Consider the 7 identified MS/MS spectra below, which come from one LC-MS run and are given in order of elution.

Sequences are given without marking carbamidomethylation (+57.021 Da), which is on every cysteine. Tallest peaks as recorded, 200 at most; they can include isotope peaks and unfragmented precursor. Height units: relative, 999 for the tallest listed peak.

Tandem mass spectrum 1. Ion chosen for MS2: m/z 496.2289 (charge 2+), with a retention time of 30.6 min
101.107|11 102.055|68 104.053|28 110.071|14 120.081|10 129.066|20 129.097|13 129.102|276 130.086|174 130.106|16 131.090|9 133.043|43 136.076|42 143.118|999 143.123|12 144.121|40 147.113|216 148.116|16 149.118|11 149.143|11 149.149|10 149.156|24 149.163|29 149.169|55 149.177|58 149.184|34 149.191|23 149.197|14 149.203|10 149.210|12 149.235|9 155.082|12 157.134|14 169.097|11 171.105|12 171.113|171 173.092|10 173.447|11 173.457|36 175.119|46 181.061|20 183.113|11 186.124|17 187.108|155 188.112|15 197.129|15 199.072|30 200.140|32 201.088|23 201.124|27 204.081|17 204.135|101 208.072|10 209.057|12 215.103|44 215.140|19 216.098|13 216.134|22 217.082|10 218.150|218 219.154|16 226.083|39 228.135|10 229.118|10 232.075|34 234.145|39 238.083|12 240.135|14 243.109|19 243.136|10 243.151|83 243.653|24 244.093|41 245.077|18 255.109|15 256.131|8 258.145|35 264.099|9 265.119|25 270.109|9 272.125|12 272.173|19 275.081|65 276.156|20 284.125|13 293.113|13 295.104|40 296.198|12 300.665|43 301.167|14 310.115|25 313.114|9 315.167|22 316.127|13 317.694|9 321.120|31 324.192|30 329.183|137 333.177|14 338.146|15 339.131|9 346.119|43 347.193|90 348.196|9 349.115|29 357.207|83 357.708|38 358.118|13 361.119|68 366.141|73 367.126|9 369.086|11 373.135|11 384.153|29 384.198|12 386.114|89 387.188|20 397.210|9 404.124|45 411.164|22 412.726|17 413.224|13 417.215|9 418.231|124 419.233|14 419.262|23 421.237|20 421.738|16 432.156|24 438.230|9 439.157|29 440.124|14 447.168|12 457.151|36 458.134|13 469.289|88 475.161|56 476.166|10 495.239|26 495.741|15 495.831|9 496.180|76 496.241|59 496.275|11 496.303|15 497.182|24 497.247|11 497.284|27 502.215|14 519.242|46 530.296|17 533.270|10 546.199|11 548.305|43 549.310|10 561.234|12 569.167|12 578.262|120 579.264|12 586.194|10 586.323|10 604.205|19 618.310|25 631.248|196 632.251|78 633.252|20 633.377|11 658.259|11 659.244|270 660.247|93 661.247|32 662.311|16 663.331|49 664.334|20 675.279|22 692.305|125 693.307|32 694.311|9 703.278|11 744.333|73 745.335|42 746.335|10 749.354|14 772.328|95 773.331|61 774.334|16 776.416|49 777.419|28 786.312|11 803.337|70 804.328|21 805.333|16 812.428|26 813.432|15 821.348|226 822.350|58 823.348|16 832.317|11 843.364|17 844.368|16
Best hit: GIENCAEAK (0.99)
Error: -0.8 ppm
Share of listed intensity explained: 50%
Interpreted peaks: imm(K) 101.107, imm(E) 102.055, y1-H2O 129.102, y1-NH3 130.086, y1-H2O isotope 130.106, y1-NH3 isotope 131.090, imm(C(cam)) 133.043, a2 143.118, a2 isotope 144.121, y1 147.113, y1 isotope 148.116, b2 171.113, internal-AE-CO 173.092, y2-H2O 200.140, internal-AE 201.088, y2-NH3 201.124, internal-CA-CO 204.081, internal-IE-CO 215.140, internal-EN-CO 216.098, y2 218.150, y2 isotope 219.154, internal-EN-H2O 226.083, internal-CA 232.075, internal-IE 243.136, internal-EN 244.093, internal-AEA 272.125, internal-NC 275.081, y3-H2O 329.183, y6-NH3 2+ 338.146, internal-NCA 346.119, y3 347.193, y3 isotope 348.196, internal-CAE 361.119, internal-ENC-H2O 386.114, internal-ENC 404.124, y4 418.231, y4 isotope 419.233, internal-CAEA 432.156, internal-ENCA 475.161, internal-ENCA isotope 476.166, y5-NH3 561.234, y5 578.262, y5 isotope 579.264, y6-NH3 675.279, y6 692.305, y6 isotope 693.307, y6 2nd isotope 694.311, y7-H2O 803.337, y7-NH3 804.328, y7-NH3 isotope 805.333, y7 821.348, y7 isotope 822.350, y7 2nd isotope 823.348

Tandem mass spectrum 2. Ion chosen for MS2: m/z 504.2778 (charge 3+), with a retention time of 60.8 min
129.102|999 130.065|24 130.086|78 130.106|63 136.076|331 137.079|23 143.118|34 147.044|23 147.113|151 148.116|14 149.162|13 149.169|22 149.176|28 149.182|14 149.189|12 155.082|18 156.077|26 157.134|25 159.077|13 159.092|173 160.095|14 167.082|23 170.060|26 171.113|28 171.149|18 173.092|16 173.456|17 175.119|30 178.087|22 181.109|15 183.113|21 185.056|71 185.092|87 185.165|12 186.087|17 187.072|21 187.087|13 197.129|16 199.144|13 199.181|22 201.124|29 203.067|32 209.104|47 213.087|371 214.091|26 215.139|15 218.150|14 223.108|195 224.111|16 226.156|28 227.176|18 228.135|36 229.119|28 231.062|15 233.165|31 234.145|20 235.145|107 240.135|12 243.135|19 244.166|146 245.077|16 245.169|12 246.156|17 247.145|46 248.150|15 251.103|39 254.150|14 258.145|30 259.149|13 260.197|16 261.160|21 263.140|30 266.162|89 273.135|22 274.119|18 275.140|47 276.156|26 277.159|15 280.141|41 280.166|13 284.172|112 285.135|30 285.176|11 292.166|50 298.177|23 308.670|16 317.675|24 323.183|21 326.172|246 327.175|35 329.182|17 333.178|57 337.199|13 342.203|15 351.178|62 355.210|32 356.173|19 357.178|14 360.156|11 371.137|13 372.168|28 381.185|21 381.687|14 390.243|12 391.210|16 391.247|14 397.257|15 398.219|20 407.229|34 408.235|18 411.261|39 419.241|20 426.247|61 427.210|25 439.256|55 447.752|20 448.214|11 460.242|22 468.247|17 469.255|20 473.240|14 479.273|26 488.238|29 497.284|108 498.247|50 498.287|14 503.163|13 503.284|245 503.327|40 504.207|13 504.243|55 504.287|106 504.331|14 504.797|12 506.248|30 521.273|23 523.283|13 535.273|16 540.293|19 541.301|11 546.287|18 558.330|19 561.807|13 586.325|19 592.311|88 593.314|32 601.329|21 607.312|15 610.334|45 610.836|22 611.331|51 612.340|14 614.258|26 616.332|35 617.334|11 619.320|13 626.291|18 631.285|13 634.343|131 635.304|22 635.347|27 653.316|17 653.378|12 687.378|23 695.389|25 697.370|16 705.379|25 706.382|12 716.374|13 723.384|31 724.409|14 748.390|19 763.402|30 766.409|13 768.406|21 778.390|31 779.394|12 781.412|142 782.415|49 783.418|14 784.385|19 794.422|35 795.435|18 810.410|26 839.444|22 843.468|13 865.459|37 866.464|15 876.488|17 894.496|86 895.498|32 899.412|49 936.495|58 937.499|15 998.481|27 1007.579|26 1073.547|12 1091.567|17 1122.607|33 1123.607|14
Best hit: YKPDILFHAAAHK (0.99)
Error: +1.5 ppm
Share of listed intensity explained: 43%
Interpreted peaks: y1-H2O 129.102, y1-NH3 130.086, y1-H2O isotope 130.106, imm(Y) 136.076, imm(Y) isotope 137.079, y1 147.113, y1 isotope 148.116, y2-H2O 266.162, b2-NH3 275.140, internal-HAA 280.141, y2 284.172, y2 isotope 285.176, b2 292.166, y6 2+ 317.675, internal-PDI 326.172, internal-PDI isotope 327.175, y3-H2O 337.199, internal-DIL 342.203, internal-HAAA 351.178, y3 355.210, internal-FHA 356.173, y7 2+ 391.210, internal-LFH 398.219, y4-H2O 408.235, y4 426.247, internal-FHAA 427.210, internal-PDIL 439.256, y8 2+ 447.752, internal-LFHA 469.255, y5 497.284, y5 isotope 498.287, y10 2+ 561.807, internal-PDILF 586.325, y11-H2O 2+ 601.329, y11 2+ 610.334, y11 2+ isotope 610.836, y6 634.343, y6 isotope 635.347, internal-PDILFH 723.384, y7 781.412, y7 isotope 782.415, y7 2nd isotope 783.418, y8 894.496, y8 isotope 895.498, y9 1007.579, y10 1122.607, y10 isotope 1123.607
Apparently also in the isolation window: DDWANYPK, 2+, precursor 504.73. Ions: b2 231.062, y2 244.166, y3 407.229, y4 521.273, y5 592.311, y6 778.390

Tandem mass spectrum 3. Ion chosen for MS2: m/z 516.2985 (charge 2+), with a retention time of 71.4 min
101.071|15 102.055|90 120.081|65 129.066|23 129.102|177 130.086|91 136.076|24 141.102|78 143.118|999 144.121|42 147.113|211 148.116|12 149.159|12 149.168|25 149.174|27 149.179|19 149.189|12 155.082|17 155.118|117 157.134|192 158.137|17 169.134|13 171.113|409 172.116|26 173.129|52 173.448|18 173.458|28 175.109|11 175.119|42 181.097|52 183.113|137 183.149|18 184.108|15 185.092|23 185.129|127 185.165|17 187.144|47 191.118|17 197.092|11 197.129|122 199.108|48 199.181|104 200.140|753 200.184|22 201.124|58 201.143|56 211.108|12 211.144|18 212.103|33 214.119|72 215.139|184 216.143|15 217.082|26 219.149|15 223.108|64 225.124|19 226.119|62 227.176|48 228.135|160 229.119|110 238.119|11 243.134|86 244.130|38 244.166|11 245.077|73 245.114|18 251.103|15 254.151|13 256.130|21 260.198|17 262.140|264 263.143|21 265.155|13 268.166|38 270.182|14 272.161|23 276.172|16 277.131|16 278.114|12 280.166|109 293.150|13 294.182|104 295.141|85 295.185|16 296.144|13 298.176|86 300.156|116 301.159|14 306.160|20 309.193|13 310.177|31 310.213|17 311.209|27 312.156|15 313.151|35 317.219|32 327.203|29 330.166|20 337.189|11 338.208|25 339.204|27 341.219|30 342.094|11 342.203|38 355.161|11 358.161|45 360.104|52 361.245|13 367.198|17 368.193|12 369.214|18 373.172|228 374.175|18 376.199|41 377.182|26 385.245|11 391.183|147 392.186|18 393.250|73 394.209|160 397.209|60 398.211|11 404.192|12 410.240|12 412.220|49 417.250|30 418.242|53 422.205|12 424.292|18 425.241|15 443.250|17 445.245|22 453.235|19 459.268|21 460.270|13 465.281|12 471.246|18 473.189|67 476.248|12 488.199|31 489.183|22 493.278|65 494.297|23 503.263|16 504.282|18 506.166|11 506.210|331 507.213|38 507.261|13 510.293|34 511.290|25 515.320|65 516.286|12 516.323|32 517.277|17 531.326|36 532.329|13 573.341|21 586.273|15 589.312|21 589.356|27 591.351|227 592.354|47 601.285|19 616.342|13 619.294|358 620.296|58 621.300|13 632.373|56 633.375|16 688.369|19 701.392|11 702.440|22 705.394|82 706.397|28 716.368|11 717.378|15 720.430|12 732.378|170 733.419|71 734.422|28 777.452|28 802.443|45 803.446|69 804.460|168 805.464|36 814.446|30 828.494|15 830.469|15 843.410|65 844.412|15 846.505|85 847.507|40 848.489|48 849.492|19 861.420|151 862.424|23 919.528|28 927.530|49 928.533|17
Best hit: NIVNPTVFK (0.99)
Error: +1.3 ppm
Share of listed intensity explained: 25%
Interpreted peaks: imm(F) 120.081, y1-H2O 129.102, y1-NH3 130.086, y1 147.113, y1 isotope 148.116, a2 200.140, a2 isotope 201.143, b2-NH3 211.108, b2 228.135, y2-H2O 276.172, internal-PTV-H2O 280.166, y2 294.182, internal-NPT-H2O 295.141, y2 isotope 295.185, internal-NPT-H2O isotope 296.144, internal-PTV 298.176, b3-H2O 309.193, b3-NH3 310.177, internal-NPT 313.151, b3 327.203, y3 393.250, internal-VNPT 412.220, internal-PTVF 445.245, y4 494.297, y5-H2O 573.341, y5 591.351, y5 isotope 592.354, y6-NH3 688.369, y6 705.394, y6 isotope 706.397, y7 804.460, y7 isotope 805.464
Apparently also in the isolation window: GLEILDEDK, 2+, precursor 516.27. Ions: b2 171.113, y2 262.140, b3 300.156, y3 391.183, y4 506.210, y5 619.294, y6 732.378, y7 861.420

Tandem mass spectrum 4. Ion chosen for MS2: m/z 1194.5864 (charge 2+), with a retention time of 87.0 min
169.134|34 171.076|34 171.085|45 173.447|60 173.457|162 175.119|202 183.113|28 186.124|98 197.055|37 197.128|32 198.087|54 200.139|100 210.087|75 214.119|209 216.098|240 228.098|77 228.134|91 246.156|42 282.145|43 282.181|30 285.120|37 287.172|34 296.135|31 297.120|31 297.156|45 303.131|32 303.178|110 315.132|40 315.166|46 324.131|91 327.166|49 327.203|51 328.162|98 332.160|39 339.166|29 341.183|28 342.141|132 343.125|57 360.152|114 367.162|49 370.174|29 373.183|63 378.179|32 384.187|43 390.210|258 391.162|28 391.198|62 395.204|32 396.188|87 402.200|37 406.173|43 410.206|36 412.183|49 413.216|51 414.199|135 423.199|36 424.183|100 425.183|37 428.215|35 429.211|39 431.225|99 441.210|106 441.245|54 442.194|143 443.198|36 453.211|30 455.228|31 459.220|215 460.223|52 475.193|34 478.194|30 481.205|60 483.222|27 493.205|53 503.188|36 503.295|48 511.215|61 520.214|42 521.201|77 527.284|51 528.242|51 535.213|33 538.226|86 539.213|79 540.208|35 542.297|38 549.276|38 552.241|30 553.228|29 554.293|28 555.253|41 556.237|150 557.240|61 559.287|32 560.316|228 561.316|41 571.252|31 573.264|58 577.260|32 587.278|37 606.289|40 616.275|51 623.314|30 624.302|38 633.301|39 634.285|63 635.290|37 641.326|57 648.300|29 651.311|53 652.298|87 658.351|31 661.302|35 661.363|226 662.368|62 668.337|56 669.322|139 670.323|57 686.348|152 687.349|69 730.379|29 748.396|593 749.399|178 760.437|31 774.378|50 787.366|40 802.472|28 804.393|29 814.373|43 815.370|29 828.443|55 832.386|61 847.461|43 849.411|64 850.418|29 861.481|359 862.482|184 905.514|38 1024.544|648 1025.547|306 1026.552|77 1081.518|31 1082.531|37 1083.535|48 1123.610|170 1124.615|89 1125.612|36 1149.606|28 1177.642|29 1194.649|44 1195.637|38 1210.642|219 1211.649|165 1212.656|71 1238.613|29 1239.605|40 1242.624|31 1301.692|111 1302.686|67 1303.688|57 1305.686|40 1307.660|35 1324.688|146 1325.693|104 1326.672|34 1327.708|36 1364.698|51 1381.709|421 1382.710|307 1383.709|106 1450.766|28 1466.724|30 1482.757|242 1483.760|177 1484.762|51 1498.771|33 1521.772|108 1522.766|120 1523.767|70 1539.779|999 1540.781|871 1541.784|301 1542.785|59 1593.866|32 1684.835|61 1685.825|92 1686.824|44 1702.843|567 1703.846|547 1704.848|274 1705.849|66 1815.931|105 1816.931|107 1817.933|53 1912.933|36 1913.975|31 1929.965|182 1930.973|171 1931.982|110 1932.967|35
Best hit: GSTNVNLYGTGNSVYLSTGISGAR (0.90)
Error: -5.6 ppm
Share of listed intensity explained: 75%
Interpreted peaks: y1 175.119, internal-NV-CO 186.124, internal-TN-H2O 198.087, internal-NL-CO 200.139, internal-NV 214.119, internal-TN 216.098, b3-H2O 228.098, internal-NL 228.134, y2 246.156, internal-STN-H2O 285.120, internal-TNV-H2O 297.156, internal-STN 303.131, y3 303.178, internal-TNV 315.166, internal-VNL 327.203, internal-NVN 328.162, b4-H2O 342.141, b4-NH3 343.125, b4 360.152, y4-NH3 373.183, y4 390.210, internal-NLY 391.198, internal-STNV 402.200, internal-TNVN 429.211, a5 431.225, b5-H2O 441.210, internal-NVNL 441.245, b5-NH3 442.194, b5-NH3 isotope 443.198, b5 459.220, b5 isotope 460.223, y5 503.295, b6-H2O 555.253, b6-NH3 556.237, b6-NH3 isotope 557.240, y6 560.316, y6 isotope 561.316, b6 573.264, a7 658.351, y7 661.363, y7 isotope 662.368, b7-H2O 668.337, b7-NH3 669.322, b7-NH3 isotope 670.323, b7 686.348, b7 isotope 687.349, y8-H2O 730.379, y8 748.396, y8 isotope 749.399, b8-NH3 832.386, b8 849.411, b8 isotope 850.418, y9 861.481, y9 isotope 862.482, y10 1024.544, y10 isotope 1025.547, y10 2nd isotope 1026.552, y11 1123.610, y11 isotope 1124.615, y11 2nd isotope 1125.612, y12 1210.642, y12 isotope 1211.649, y12 2nd isotope 1212.656, y13-NH3 1307.660, y13 1324.688, y13 isotope 1325.693, y14 1381.709, y14 isotope 1382.710, y14 2nd isotope 1383.709, y15 1482.757, y15 isotope 1483.760, y15 2nd isotope 1484.762, y16-H2O 1521.772, y16-H2O isotope 1522.766, y16-H2O 2nd isotope 1523.767, y16 1539.779, y16 isotope 1540.781, y16 2nd isotope 1541.784, y16 3rd isotope 1542.785, y17-H2O 1684.835, y17-NH3 1685.825, y17-NH3 isotope 1686.824, y17 1702.843, y17 isotope 1703.846, y17 2nd isotope 1704.848, y17 3rd isotope 1705.849, y18 1815.931, y18 isotope 1816.931, y18 2nd isotope 1817.933, y19-NH3 1912.933, y19 1929.965, y19 isotope 1930.973, y19 2nd isotope 1931.982

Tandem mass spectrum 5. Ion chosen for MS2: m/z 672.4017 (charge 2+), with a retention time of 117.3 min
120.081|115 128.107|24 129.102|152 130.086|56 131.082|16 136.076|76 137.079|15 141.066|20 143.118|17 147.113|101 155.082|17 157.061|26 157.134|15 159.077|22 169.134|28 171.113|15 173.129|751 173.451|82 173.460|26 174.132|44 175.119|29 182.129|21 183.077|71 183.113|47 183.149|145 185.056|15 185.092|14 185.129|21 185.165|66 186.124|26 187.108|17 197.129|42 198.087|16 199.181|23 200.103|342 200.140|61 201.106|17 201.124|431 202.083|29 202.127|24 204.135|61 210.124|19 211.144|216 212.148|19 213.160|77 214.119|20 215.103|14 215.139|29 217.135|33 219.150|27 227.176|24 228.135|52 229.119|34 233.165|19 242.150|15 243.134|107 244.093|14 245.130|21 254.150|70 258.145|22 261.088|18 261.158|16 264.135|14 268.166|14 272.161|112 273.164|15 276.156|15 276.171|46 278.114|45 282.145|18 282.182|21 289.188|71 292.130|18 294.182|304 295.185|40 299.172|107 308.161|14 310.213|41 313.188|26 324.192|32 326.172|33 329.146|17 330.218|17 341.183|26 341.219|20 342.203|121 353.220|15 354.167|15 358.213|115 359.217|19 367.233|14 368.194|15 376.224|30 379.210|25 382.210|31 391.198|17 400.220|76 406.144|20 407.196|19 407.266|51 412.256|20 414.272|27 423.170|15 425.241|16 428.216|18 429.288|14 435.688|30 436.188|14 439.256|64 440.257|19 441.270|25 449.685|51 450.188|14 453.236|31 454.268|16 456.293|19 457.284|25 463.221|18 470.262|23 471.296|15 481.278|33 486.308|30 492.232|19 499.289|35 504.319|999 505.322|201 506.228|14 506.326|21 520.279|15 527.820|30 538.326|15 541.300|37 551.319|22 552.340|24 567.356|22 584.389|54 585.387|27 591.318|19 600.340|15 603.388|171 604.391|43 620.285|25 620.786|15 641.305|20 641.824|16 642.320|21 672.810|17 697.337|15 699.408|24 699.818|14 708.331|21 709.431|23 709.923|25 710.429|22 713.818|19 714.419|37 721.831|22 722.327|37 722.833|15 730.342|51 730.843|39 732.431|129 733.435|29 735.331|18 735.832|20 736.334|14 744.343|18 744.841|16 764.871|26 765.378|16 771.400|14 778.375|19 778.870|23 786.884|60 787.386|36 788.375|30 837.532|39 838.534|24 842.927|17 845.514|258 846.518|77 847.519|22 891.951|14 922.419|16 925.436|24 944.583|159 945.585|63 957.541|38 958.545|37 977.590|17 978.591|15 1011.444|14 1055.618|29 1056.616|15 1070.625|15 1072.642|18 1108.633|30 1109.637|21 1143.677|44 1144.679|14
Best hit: SIAQVLEVPLFK (0.99)
Error: +2.1 ppm
Share of listed intensity explained: 70%
Interpreted peaks: imm(F) 120.081, y1-H2O 129.102, y1-NH3 130.086, y1 147.113, internal-IA-CO 157.134, internal-VP-CO 169.134, a2 173.129, a2 isotope 174.132, b2-H2O 183.113, internal-PL-CO 183.149, internal-IA 185.129, internal-VL-CO 185.165, internal-VP 197.129, internal-AQ 200.103, internal-QV-CO 200.140, internal-AQ isotope 201.106, b2 201.124, b2 isotope 202.127, internal-PL 211.144, internal-PL isotope 212.148, internal-VL 213.160, internal-LE-CO 215.139, internal-QV 228.135, internal-EV 229.119, internal-LF-CO 233.165, internal-LE 243.134, b3-H2O 254.150, internal-LF 261.158, b3 272.161, b3 isotope 273.164, y2-H2O 276.171, y2 294.182, y2 isotope 295.185, internal-AQV 299.172, internal-EVP-H2O 308.161, internal-VPL 310.213, internal-IAQ 313.188, internal-VLE-H2O 324.192, internal-EVP 326.172, internal-QVL 341.219, internal-VLE 342.203, internal-PLF 358.213, internal-PLF isotope 359.217, b4-H2O 382.210, b4 400.220, y3 407.266, internal-IAQV 412.256, internal-LEVP 439.256, internal-LEVP isotope 440.257, internal-VLEV 441.270, internal-VPLF 457.284, internal-QVLE 470.262, a5 471.296, b5-H2O 481.278, y4-H2O 486.308, b5 499.289, y4 504.319, y4 isotope 505.322, y4 2nd isotope 506.326, y9-H2O 2+ 527.820, y5 603.388, y5 isotope 604.391, y6-H2O 714.419, y6 732.431, y6 isotope 733.435, y7 845.514, y7 isotope 846.518, y7 2nd isotope 847.519, y8 944.583, y8 isotope 945.585, y9-NH3 1055.618, y9-NH3 isotope 1056.616, y9 1072.642, y10 1143.677, y10 isotope 1144.679

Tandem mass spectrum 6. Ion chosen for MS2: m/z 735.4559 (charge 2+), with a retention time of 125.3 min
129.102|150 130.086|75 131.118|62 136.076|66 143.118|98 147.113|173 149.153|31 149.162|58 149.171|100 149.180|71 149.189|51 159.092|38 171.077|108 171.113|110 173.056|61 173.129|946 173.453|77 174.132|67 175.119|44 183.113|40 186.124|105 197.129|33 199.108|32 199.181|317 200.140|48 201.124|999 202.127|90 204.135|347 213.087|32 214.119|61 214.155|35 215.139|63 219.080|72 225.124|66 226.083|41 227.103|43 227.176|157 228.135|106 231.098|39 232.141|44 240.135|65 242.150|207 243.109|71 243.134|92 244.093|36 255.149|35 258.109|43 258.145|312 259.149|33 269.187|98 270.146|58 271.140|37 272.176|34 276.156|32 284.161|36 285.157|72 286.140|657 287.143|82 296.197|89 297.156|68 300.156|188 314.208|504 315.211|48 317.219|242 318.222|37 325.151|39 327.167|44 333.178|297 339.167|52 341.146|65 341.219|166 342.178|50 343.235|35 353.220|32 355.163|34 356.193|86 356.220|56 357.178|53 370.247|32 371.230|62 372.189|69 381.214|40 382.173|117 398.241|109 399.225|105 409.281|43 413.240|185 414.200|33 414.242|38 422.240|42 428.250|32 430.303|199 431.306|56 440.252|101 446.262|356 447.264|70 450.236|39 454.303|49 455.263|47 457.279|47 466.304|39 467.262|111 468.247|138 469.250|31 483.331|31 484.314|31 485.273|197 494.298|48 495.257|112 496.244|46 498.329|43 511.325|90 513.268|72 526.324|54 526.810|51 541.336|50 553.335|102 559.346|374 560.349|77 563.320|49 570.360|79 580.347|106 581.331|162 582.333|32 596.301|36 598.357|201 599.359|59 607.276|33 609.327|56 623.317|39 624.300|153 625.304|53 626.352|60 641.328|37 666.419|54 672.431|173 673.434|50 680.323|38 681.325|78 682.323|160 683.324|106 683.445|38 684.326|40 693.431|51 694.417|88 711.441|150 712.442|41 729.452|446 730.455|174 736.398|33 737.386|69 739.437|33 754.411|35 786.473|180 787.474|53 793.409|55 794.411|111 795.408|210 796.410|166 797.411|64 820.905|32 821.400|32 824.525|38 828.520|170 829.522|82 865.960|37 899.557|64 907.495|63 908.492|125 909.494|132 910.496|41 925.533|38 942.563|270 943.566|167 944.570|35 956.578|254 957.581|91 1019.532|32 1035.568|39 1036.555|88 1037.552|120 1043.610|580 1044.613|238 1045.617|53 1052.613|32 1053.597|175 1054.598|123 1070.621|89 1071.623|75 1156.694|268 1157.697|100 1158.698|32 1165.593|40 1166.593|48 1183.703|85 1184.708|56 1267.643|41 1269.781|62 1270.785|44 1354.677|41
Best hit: SIILSGINLLIGEK (0.90)
Error: +7.3 ppm
Share of listed intensity explained: 39%
Interpreted peaks: y1-H2O 129.102, y1-NH3 130.086, y1 147.113, a2 173.129, a2 isotope 174.132, b2-H2O 183.113, b2 201.124, b2 isotope 202.127, y2-H2O 258.145, y2-H2O isotope 259.149, y2 276.156, internal-GIN 285.157, b3-H2O 296.197, internal-IGE 300.156, b3 314.208, b3 isotope 315.211, y3 333.178, internal-INL 341.219, internal-ILSG 371.230, internal-SGIN 372.189, internal-GINL 398.241, b4-H2O 409.281, internal-LIGE 413.240, internal-LIGE isotope 414.242, y4-H2O 428.250, y4 446.262, y4 isotope 447.264, internal-INLL 454.303, y5-H2O 541.336, b6-H2O 553.335, y5 559.346, y5 isotope 560.349, b7-H2O 666.419, y6 672.431, y6 isotope 673.434, y7 786.473, y7 isotope 787.474, y8 899.557, y9 956.578, y9 isotope 957.581, y10 1043.610, y10 isotope 1044.613, y10 2nd isotope 1045.617, y11 1156.694, y11 isotope 1157.697, y11 2nd isotope 1158.698, y12 1269.781, y12 isotope 1270.785

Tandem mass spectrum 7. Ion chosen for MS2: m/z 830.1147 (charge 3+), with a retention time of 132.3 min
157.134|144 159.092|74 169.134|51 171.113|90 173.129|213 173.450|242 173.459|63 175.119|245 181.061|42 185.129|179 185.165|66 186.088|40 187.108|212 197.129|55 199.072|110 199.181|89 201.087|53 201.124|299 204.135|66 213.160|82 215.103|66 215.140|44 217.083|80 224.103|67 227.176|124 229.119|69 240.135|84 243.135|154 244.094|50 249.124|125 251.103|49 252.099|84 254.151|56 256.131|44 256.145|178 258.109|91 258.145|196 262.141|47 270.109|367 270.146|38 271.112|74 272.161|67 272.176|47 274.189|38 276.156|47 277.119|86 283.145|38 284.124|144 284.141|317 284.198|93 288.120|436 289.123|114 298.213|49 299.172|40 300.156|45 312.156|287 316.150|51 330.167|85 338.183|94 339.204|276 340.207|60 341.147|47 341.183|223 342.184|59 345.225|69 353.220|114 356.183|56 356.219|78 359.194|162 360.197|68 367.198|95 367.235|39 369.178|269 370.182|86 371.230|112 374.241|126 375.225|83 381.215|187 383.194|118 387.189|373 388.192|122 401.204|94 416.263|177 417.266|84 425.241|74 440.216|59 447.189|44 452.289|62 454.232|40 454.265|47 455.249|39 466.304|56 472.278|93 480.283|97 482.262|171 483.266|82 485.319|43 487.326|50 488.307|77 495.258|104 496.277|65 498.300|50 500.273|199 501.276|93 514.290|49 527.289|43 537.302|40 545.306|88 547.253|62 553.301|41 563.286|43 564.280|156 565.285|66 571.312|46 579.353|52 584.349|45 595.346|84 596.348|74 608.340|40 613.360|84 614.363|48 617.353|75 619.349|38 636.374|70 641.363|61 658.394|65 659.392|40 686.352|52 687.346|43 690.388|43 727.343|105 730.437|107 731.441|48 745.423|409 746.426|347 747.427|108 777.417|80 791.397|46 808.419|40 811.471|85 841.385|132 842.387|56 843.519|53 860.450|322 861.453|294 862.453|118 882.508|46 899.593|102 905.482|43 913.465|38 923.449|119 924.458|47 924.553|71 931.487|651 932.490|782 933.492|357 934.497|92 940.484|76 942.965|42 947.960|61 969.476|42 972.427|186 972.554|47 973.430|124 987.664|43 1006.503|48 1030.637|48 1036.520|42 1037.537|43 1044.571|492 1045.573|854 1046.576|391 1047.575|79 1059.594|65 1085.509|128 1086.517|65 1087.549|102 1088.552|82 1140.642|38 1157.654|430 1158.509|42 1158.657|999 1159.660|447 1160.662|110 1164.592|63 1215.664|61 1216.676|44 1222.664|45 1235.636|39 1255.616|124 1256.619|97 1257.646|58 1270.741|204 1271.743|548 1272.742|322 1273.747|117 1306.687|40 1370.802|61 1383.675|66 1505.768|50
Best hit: AIIPVDIGGFPADYSEILEIVEK (0.90)
Error: +3.0 ppm
Share of listed intensity explained: 9%
Interpreted peaks: a2 157.134, b2 185.129, y2-H2O 258.145, y2 276.156, b3 298.213, y3 375.225, y4 488.307, y5 617.353, y6 730.437, y6 isotope 731.441, y7 843.519, y17-H2O 2+ 931.487, y17 2+ 940.484, y8 972.554, y9 1059.594, y20-NH3 2+ 1087.549, y10 1222.664, y13 1505.768
Apparently also in the isolation window: SIAEGIFYSAMDLIK, 2+, precursor 829.43. Ions: b2 201.124, b3 272.161, b4 401.204, b6 571.312, y5 619.349, y6 690.388, y7 777.417

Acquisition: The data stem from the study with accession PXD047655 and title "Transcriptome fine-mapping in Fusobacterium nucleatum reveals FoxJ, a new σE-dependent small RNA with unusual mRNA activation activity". Sample: Fusobacterium nucleatum subsp. nucleatum ATCC 23726. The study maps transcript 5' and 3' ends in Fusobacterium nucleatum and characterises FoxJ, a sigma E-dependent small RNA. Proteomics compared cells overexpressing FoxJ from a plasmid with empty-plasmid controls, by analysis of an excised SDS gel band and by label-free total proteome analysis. Sample details: strain: ATCC 23726; material: cells; genome: NZ_CP028109.1. Proteins were cut into peptides with trypsin. The peptide ions were fragmented by HCD; the mass spectrometer was Orbitrap Fusion.